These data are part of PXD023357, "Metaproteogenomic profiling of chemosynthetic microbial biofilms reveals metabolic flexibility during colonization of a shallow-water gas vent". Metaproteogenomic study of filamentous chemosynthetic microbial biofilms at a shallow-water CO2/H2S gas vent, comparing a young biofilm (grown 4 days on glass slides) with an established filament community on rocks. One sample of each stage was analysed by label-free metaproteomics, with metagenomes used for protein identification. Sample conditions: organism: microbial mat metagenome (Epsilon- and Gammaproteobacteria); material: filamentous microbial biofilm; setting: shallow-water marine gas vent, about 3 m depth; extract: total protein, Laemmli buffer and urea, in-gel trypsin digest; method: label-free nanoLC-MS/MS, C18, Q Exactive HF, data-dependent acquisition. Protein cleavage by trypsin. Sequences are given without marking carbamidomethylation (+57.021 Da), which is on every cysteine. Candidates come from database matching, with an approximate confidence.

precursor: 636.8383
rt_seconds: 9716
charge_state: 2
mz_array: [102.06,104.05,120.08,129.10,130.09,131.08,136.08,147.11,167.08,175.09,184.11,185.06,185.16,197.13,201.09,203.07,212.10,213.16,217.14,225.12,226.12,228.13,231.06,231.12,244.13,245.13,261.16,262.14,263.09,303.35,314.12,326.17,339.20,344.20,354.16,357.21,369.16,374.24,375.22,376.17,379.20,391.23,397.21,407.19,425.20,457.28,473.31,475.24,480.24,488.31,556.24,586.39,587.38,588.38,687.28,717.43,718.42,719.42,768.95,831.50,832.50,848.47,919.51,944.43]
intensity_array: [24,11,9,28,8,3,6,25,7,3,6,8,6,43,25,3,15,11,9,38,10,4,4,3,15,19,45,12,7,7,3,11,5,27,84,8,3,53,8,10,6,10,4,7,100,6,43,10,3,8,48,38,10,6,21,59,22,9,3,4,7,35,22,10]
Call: (pyro)-QLEAMMLVLNK
Confidence: 0.99
Chemical formula: C56H97N13O16S2
Precursor error: +0.2 ppm
Intensity explained: 81%
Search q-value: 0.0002
Observed mass: 1271.662 Da
Residues the ladder does not order: Q1-L2
Labelled peaks:
y1 147.11
y2 261.16
y3 374.24
y4 473.31
y5 586.39
y6 717.43
y7 848.47
y8 919.51
b2 225.12
b3 354.16
b4 425.20
b5 556.24
b6 687.28
y1-H2O 129.10
y1-NH3 130.09
y2-NH3 244.13
y3-NH3 357.21
b4-H2O 407.19
a2 197.13
a3 326.17
a4 397.21
int(LV-CO) 185.16
int(EA) 201.09
int(LV) 213.16
int(ML-CO) 217.14
int(LN) 228.13
int(ML) 245.13
int(MM) 263.09
int(MLV) 344.20
int(MML) 376.17
int(MLVL) 457.28
int(MMLV) 475.24
immonium E 102.06
immonium M 104.05